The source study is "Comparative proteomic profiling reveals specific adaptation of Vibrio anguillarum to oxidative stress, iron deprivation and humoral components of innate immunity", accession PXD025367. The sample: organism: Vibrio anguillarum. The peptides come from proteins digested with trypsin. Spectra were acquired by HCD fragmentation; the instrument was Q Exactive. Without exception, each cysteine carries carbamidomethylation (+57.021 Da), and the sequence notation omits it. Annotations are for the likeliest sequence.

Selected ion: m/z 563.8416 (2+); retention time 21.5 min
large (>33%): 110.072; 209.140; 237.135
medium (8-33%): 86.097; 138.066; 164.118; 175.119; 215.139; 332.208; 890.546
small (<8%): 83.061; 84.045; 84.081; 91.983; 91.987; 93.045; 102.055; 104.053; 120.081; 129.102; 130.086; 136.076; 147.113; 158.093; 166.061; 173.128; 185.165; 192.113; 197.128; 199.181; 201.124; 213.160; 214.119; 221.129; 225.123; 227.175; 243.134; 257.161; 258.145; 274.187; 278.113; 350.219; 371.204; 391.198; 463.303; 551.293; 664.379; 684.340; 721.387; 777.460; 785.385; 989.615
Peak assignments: 86.097 is Imm-L/I, 110.072 is Imm-H, 136.076 is Imm-Y, 158.093 is y1-NH3, 175.119 is y1, 185.165 is int VL-CO, 199.181 is int LI-CO, 209.140 is a2, 213.160 is int VL, 214.119 is int NV, 227.175 is int LI, 237.135 is b2, 257.161 is y2-NH3, 274.187 is y2, 278.113 is int YN, 332.208 is b3-H2O, 350.219 is b3, 371.204 is y3-NH3, 391.198 is int LYN, 463.303 is b4, 551.293 is y4, 664.379 is y5, 777.460 is y6, 890.546 is y7, 989.615 is y8
Putative IDs:
#1 HVLILYNVR 99%
Modifications: none
Monoisotopic mass: 1125.6659 Da
Precursor mass error: +2.5 ppm
Backbone bonds with an ion: 7 of 8
Order not shown by the fragments: Y6-N7